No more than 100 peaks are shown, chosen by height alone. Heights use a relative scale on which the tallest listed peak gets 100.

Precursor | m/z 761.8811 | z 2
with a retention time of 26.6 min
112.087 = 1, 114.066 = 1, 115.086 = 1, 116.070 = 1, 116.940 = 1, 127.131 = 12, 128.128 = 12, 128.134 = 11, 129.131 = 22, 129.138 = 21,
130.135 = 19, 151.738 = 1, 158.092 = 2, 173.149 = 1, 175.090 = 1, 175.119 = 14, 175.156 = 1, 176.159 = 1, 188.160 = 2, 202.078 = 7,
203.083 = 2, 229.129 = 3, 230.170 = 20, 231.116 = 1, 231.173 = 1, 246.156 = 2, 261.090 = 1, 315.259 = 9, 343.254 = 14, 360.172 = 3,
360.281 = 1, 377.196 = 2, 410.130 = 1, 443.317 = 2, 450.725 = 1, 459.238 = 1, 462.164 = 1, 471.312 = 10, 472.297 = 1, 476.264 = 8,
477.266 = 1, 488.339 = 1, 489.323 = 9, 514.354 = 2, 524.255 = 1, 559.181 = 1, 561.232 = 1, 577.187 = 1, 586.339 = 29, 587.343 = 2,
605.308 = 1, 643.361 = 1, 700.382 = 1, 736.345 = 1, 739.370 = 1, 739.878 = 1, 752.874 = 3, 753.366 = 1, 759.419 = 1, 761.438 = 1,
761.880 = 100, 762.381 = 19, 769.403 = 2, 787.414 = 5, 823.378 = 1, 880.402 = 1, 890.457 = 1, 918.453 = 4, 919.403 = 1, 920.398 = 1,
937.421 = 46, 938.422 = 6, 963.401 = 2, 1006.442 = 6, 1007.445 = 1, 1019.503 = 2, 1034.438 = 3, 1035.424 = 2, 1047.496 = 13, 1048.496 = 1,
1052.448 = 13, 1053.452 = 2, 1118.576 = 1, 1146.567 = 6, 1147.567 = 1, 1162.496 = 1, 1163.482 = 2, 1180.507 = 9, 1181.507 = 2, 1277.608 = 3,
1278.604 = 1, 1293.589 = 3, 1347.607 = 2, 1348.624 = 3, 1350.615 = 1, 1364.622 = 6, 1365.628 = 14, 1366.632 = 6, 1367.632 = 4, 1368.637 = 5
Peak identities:
112.087	Imm-R-NH3
127.131	reporter ion
128.128	reporter ion
128.134	reporter ion
129.131	reporter ion
129.138	reporter ion
130.135	reporter ion
158.092	y1-NH3
175.090	int MA-CO
175.119	y1
203.083	int MA
229.129	y2-NH3
230.170	cleaved tag
231.116	int VM
231.173	cleaved tag iso1
246.156	y2
261.090	int ME
315.259	a1
343.254	b1
360.172	y3-NH3
377.196	y3
459.238	y4-NH3
472.297	b2
476.264	y4
477.266	y4 iso1
586.339	b3
587.343	b3 iso1
605.308	y5
643.361	b4
700.382	b5
736.345	y6
752.874	parent-H2O(2+)
753.366	parent-NH3(2+)
759.419	a6
761.880	parent(2+)
762.381	parent(2+) iso1
769.403	b6-H2O
787.414	b6
823.378	y7
880.402	y8
890.457	a7
918.453	b7
919.403	y9-H2O
920.398	y9-NH3
937.421	y9
938.422	y9 iso1
1019.503	a8
1034.438	y10-NH3
1047.496	b8
1048.496	b8 iso1
1118.576	a9
1146.567	b9
1147.567	b9 iso1
1162.496	y11-H2O
1163.482	y11-NH3
1180.507	y11
1181.507	y11 iso1
1277.608	b10
1278.604	b10 iso1
Candidate sequences:
1. [+229.1629]-LENGGSMEVMAR (firm)
PTMs: a TMT 6/10/11-plex tag on the N-terminus
Formula: C59[13C]4H108N17[15N]O21S2
Theoretical neutral mass: 1521.7482 Da
Mass error: -0.4 ppm
Backbone bonds with an ion: 11 of 11
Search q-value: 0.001
Source protein: tRNA-specific 2-thiouridylase MnmA (mnmA, A0AAD0YXP4)
Residues: 333-344
Observed mass: 1521.748 Da
Residues the ladder does not order: none

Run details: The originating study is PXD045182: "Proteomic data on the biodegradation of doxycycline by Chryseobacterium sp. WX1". The specimen is from Chryseobacterium sp. P567. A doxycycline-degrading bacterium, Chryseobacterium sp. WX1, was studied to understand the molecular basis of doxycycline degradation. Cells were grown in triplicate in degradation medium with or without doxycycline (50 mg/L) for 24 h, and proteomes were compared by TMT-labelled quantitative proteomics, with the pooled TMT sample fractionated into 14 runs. Sample conditions: strain: WX1; material: cells; time: 24 h; medium: doxycycline degradation medium. The protease used was trypsin. Data were collected with HCD fragmentation on Orbitrap Exploris 480.